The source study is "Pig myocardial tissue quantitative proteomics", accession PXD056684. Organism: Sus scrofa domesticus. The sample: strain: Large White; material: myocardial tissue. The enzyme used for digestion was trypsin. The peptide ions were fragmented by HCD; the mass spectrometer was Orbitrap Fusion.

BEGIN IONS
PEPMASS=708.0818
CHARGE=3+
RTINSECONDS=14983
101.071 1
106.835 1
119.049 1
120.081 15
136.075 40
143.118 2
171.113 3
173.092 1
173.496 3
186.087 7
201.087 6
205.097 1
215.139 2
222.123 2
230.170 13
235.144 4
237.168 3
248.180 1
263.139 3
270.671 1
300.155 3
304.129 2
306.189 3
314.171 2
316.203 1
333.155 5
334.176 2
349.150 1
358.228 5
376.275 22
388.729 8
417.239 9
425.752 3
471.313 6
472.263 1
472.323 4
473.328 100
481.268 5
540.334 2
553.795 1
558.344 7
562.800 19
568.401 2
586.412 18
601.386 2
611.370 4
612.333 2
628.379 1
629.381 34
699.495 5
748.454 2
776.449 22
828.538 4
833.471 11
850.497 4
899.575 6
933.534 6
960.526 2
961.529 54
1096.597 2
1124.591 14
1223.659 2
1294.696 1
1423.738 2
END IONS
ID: [+229.1629]-QLSAFGQYVAEILPK[+229.1629] [0.99]
PTMs: a TMT 6/10/11-plex tag on the N-terminus and a TMT 6/10/11-plex tag on K15; Molecular formula: C94[13C]8H162N20[15N]2O26; Explained intensity: 85%; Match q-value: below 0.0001; Observed mass: 2121.224 Da
Fragment matches:
  101.071 imm. Q
  120.081 imm. F
  136.075 imm. Y
  143.118 int VA-CO
  171.113 int VA
  173.092 int AE-CO
  186.087 int GQ
  201.087 int AE
  205.097 int FG
  230.170 intact tag
  235.144 int YV-CO
  237.168 y2++
  263.139 int YV
  300.155 int VAE
  314.171 int AEI
  333.155 int FGQ
  334.176 int YVA
  349.150 int GQY
  358.228 b1
  376.275 y1
  471.313 b2
  473.328 y2
  540.334 b3-H2O
  558.344 b3
  568.401 y3-H2O
  586.412 y3
  601.386 a4
  611.370 b4-H2O
  629.381 b4
  699.495 y4
  748.454 a5
  776.449 b5
  828.538 y5
  833.471 b6
  899.575 y6
  933.534 a7
  961.529 b7
  1096.597 a8
  1124.591 b8
  1223.659 b9
  1294.696 b10
  1423.738 b11